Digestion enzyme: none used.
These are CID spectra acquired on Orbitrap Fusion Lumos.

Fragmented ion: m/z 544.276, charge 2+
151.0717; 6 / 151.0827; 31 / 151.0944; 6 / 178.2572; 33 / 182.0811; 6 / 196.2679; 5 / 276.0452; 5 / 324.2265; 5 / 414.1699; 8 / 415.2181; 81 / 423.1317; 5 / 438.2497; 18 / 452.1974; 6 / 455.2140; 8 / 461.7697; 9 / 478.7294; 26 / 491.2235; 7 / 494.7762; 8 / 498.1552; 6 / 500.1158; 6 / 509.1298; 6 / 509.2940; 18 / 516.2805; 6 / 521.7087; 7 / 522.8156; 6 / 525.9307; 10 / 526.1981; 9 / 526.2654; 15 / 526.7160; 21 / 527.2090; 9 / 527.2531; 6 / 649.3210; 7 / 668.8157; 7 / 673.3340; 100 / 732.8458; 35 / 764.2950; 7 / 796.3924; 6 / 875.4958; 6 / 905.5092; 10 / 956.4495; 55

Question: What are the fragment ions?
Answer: 673.3340 b5, 415.2181 y4, 956.4495 b8, 478.7294 b8^2, 526.2654 b4, 649.3210 y6, 796.3924 y7

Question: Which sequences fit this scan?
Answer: KYFSFPGEL [high]

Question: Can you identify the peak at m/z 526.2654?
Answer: The signal at m/z 526.2654 is annotated b4: the first 4 residues (KYFS), charge 1+.